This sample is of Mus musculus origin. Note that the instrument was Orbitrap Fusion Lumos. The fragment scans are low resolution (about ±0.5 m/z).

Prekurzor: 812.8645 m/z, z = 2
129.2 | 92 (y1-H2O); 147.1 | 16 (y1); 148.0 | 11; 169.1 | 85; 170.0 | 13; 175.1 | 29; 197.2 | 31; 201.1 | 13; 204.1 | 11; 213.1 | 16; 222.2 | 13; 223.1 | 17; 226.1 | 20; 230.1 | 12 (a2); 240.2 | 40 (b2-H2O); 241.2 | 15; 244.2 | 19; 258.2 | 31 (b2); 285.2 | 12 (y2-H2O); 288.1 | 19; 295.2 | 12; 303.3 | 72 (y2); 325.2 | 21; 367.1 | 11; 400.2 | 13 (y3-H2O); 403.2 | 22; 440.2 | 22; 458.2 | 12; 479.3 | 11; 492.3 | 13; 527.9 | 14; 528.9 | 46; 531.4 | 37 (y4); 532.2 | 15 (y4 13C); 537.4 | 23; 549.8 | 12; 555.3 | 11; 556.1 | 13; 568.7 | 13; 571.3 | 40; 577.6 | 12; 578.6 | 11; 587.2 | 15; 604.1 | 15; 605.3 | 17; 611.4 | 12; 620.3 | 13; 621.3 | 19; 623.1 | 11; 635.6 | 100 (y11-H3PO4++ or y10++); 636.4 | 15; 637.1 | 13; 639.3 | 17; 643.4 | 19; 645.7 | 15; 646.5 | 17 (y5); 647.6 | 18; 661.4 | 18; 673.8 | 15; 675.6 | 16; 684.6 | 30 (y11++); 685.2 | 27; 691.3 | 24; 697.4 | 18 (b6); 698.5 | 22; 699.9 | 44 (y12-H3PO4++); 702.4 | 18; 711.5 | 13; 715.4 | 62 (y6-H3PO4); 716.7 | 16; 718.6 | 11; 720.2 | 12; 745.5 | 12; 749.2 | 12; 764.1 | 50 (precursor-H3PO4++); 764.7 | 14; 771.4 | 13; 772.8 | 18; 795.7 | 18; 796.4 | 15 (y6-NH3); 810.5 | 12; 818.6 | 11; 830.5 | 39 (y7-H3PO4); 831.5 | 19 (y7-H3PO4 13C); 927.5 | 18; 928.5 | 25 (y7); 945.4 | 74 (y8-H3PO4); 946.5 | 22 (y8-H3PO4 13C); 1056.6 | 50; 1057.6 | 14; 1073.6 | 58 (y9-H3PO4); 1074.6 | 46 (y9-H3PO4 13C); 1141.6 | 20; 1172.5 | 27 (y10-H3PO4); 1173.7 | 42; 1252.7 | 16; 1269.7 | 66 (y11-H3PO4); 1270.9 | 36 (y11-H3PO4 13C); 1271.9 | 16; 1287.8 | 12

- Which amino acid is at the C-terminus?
  Lysine, written K.

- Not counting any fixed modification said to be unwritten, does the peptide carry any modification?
  Yes, it has phosphorylation on S8.

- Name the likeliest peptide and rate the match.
  KEPVQDDS[+79.9663]DLDRK
Match probability: 99%

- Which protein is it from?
  Cytoplasmic dynein 1 intermediate chain 1 (Dync1i1, O88485), residues 43 to 55.

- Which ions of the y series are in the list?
  y1, y2, y4, y5, y7 and y11.

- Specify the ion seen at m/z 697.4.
  Ion b6 is the peak at m/z 697.4: the first 6 residues (KEPVQD), charge 1+.